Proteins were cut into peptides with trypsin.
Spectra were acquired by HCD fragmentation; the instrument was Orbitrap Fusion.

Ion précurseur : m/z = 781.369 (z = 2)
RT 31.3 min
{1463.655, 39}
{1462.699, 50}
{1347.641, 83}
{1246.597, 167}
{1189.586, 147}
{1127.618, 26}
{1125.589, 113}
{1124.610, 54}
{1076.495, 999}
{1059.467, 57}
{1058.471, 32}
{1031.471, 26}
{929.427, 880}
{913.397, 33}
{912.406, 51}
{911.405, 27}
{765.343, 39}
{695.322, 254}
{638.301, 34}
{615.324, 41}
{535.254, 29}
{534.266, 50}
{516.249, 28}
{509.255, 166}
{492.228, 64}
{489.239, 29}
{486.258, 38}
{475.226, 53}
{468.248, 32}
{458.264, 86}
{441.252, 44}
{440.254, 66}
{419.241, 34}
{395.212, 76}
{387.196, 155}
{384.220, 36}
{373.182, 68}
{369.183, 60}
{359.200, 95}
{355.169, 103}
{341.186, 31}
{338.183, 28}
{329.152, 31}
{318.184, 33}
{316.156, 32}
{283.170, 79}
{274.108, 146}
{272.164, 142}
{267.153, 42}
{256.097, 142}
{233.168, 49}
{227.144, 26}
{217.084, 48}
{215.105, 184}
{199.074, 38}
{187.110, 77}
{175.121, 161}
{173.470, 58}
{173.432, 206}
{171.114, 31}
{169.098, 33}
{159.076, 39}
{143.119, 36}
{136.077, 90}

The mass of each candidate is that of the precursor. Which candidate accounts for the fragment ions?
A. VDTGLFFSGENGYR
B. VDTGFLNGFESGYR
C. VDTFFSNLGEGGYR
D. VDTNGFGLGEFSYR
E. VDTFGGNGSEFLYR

Option A.

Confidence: firm
Annotation: 1076.495 [y9], 929.427 [y8], 695.322 [y6], 215.105 [b2], 1246.597 [y11], 509.255 [y4], 175.121 [y1], 387.196 [int. DTGL], 1189.586 [y10], 274.108 [int. DTG], 272.164 [int. TGL], 256.097 [int. DTG-H2O], 355.169 [b4-H2O], 136.077 [Y immonium], 458.264 [a5], 1347.641 [y12], 187.110 [a2], 395.212 [y3], 373.182 [b4], 492.228 [y4-NH3], 1059.467 [y9-NH3], 912.406 [y8-NH3], 1462.699 [y13], 217.084 [int. DT], 615.324 [b6-H2O], 199.074 [int. DT-H2O], 486.258 [b5], 143.119 [int. GL-CO], 638.301 [y5], 318.184 [int. GLF], 316.156 [b3], 1058.471 [y9-H2O], 468.248 [b5-H2O], 171.114 [int. GL], 338.183 [y2], 911.405 [y8-H2O]